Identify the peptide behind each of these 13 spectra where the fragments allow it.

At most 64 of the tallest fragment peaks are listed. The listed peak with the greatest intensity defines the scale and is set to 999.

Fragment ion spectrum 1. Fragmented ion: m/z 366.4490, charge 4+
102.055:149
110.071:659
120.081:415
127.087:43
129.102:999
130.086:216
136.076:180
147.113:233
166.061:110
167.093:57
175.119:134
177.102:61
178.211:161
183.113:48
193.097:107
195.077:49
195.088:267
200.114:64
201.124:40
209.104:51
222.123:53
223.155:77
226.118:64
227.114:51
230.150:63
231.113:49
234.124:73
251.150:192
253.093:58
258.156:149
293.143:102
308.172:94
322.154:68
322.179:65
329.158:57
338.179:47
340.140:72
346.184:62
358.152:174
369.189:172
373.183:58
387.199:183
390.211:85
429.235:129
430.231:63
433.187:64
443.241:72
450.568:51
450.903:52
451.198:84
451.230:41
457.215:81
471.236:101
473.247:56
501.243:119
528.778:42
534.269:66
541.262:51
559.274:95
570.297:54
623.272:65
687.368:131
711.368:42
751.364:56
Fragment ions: y1 (147.113), y5 (623.272), y6 (751.364), y11³⁺ (450.568), y11⁴⁺ (338.179), b2 (251.150), b3 (308.172), b4 (471.236), y1-H2O (129.102), y1-NH3 (130.086), y2-CH4SO (230.150), y4-CH4SO (430.231), y5-CH4SO (559.274), y6-CH4SO (687.368), b4-H2O²⁺ (227.114), a2 (223.155), a4 (443.241), internal HGY (358.152), imm. E (102.055), imm. H (110.071), imm. Y (136.076), y11³⁺+i (450.903), y11³⁺+2i (451.230)
Putative IDs:
1. LHGYLKKEEAM[Oxidation]K [99%]
Matched intensity: 51%

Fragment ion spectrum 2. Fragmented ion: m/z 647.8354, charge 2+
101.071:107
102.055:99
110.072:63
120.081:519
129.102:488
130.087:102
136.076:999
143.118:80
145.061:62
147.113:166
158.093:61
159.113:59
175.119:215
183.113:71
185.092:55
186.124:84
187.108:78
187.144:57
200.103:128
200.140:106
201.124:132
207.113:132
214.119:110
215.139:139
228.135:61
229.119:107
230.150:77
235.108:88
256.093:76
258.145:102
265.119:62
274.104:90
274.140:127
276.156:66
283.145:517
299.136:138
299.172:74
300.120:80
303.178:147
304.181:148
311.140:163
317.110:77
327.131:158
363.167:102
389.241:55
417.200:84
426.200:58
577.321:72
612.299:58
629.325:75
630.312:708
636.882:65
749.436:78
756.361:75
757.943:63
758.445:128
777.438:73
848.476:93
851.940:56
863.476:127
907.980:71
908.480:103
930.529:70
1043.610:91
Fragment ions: none made
Putative IDs: no confident match

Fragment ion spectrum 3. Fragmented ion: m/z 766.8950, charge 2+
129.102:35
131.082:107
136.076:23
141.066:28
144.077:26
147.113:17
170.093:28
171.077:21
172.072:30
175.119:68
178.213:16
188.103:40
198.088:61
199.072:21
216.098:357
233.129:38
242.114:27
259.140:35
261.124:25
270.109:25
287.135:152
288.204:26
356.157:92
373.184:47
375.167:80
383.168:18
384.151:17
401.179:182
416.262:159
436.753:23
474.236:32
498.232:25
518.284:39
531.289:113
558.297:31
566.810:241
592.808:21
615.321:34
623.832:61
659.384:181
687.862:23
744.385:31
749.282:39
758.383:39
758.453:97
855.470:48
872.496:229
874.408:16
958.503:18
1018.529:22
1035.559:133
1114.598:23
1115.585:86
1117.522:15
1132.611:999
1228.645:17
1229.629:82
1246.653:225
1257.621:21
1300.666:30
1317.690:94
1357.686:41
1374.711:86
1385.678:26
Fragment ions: none made
Putative IDs: unidentified

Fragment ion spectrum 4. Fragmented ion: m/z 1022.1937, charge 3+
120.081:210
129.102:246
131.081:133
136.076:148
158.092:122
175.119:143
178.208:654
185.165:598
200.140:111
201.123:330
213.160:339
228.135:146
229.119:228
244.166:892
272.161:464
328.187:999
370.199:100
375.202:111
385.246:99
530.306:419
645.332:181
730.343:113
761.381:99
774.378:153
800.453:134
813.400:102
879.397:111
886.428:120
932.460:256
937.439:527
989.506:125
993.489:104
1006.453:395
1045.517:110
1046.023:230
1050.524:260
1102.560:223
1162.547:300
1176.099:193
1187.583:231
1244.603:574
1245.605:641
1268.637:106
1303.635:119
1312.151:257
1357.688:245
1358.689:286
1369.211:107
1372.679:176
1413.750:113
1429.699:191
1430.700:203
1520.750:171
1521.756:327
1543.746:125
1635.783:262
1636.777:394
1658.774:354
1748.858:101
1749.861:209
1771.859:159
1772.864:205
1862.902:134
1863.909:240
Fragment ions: none made
Putative IDs: unassigned

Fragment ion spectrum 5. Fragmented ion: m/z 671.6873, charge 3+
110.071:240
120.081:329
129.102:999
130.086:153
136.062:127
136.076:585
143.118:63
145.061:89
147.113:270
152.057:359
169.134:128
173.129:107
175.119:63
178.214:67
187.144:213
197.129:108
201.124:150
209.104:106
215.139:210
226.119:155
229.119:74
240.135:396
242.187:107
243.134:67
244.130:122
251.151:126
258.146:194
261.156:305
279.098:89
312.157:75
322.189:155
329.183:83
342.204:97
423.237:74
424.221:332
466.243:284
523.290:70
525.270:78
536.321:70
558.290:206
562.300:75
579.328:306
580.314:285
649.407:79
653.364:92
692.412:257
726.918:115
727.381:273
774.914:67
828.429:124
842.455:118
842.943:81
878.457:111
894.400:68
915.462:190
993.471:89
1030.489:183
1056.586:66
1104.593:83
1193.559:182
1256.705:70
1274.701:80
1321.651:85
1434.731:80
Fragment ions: y1 (147.113), y2 (261.156), y3 (424.221), y4 (523.290), y5 (580.314), y6 (727.381), y7 (828.429), y8 (915.462), y9 (1030.489), y10 (1193.559), y11 (1321.651), y12 (1434.731), y14²⁺ (842.943), y14³⁺ (562.300), y15²⁺ (878.457), y1-H2O (129.102), y1-NH3 (130.086), y2-NH3 (244.130), internal LAH (322.189), imm. H (110.071), imm. F (120.081), imm. Y (136.076)
Putative IDs:
1. [Acetyl]-TLAHLLKYDSTFGVYNK at M+1 [95%]
Matched intensity: 49%

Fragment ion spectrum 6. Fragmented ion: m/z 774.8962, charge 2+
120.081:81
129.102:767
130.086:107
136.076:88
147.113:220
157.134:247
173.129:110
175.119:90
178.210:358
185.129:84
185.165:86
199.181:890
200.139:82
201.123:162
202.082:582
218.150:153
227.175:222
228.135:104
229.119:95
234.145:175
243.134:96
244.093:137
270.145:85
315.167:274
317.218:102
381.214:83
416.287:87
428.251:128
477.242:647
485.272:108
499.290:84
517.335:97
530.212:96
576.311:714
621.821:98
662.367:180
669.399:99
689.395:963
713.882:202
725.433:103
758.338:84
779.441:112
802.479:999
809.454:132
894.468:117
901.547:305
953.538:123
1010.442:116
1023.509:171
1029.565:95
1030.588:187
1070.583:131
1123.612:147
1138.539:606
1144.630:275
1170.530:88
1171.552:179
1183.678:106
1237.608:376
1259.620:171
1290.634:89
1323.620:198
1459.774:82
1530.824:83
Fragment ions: none made
Putative IDs: unknown

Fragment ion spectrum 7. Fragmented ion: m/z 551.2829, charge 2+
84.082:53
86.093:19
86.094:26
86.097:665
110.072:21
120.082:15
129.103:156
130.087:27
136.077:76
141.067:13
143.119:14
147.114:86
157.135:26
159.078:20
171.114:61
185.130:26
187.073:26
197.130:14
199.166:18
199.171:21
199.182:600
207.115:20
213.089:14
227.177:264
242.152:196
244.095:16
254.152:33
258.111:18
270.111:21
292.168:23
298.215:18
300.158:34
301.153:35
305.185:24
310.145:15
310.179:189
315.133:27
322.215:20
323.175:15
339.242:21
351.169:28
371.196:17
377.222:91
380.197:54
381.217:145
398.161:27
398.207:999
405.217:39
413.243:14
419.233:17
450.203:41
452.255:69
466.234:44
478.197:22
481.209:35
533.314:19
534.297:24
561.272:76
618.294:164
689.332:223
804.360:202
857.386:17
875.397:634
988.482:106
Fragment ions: none made
Putative IDs: unknown

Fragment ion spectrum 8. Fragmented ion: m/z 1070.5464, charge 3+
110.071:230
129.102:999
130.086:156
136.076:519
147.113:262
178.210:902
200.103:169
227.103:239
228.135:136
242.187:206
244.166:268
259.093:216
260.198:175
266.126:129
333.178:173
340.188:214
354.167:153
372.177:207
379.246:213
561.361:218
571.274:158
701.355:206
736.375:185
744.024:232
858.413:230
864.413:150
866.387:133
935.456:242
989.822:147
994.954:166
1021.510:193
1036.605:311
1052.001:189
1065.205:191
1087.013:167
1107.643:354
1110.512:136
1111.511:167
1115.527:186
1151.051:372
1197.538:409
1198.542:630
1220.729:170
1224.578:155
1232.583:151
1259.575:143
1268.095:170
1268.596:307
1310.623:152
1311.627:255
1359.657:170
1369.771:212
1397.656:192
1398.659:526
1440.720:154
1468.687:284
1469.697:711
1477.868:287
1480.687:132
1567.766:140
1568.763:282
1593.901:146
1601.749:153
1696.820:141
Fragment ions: none made
Putative IDs: no peptide assigned

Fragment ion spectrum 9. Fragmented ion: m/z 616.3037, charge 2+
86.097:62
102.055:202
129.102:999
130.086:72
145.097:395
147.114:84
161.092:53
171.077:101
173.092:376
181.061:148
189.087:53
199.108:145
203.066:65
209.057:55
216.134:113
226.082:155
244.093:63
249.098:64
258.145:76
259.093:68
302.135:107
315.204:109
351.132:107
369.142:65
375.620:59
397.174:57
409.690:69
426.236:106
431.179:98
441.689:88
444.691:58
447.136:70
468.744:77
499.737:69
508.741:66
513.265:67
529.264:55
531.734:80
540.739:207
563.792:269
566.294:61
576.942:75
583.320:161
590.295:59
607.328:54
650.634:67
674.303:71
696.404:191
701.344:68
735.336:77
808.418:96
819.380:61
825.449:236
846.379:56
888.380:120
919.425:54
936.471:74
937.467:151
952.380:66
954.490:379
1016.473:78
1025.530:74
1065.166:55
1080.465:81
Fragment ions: none made
Putative IDs: not identified

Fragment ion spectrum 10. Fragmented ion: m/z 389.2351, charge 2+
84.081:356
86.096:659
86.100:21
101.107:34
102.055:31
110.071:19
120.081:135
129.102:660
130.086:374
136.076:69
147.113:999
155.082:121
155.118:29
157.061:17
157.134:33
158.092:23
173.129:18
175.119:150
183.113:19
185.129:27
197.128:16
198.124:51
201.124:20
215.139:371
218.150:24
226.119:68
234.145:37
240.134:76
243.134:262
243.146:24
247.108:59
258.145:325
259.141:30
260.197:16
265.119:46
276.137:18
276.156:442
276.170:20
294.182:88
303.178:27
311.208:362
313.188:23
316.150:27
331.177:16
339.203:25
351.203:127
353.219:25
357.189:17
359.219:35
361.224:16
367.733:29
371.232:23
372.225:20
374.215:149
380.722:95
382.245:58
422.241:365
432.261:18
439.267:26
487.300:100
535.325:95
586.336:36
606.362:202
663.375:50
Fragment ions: none made
Putative IDs: unknown

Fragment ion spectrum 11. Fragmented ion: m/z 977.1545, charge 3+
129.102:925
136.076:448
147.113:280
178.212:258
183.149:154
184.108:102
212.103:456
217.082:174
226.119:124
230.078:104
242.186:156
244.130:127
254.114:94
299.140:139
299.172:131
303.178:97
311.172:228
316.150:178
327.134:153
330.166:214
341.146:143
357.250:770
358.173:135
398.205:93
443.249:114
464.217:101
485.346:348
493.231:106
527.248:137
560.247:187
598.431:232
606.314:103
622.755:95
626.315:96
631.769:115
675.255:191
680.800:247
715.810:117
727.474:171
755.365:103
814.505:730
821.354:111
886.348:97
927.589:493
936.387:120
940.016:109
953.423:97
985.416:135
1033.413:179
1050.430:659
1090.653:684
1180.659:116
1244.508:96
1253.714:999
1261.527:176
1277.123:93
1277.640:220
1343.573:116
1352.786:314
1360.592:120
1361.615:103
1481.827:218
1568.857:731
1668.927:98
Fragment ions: y1 (147.113), y3 (357.250), y4 (485.346), y5 (598.431), y6 (727.474), y7 (814.505), y8 (927.589), y9 (1090.653), y10 (1253.714), y11 (1352.786), y12 (1481.827), y13 (1568.857), y16²⁺ (940.016), b11 (1360.592), b11²⁺ (680.800), y1-H2O (129.102), y2-H2O (242.186), internal PN-CO (184.108), internal PN (212.103), internal SE (217.082), internal DK (244.130), internal SPN (299.140), internal PNV (311.172), internal VSE (316.150), internal YY (327.134), internal LSE (330.166), internal SPNV (398.205), internal LSEL (443.249), internal YLSE (493.231), internal YYLS (527.248), internal PNVSEV (626.315), imm. Y (136.076), b11+i (1361.615)
Putative IDs:
1. [Acetyl]-N[Deamidated]DKW[Oxidation]TGW[Oxidation]SPNVSEVYYLSELKPIK at M+1 [95%]
Matched intensity: 69%

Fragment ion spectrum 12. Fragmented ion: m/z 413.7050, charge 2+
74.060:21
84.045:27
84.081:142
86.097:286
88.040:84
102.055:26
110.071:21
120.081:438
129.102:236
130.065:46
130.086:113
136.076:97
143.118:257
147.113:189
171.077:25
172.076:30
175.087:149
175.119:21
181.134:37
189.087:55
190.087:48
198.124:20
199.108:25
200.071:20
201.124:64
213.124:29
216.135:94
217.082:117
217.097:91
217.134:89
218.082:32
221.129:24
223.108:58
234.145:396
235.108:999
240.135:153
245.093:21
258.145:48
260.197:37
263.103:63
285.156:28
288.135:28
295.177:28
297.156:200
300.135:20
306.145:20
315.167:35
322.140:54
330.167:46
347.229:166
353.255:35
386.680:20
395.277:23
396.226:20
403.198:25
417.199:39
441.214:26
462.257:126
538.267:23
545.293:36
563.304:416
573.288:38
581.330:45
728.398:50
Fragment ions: none made
Putative IDs: none found

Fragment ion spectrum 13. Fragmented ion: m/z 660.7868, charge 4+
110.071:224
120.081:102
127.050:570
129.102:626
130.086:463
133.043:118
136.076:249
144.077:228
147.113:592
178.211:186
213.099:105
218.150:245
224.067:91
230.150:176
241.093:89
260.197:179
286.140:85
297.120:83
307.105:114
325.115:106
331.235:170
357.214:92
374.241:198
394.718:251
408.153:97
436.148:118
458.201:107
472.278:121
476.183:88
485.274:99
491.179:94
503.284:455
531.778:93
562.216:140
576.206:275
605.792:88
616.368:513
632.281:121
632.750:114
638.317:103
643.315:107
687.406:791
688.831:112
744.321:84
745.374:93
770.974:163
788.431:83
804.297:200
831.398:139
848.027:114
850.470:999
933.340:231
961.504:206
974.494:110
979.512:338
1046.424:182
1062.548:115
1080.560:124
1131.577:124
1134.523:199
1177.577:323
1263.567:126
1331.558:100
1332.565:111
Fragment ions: none made
Putative IDs: unassigned

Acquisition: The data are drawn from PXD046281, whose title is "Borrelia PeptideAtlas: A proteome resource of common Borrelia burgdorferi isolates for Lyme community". Sampled organism(s): Borreliella burgdorferi. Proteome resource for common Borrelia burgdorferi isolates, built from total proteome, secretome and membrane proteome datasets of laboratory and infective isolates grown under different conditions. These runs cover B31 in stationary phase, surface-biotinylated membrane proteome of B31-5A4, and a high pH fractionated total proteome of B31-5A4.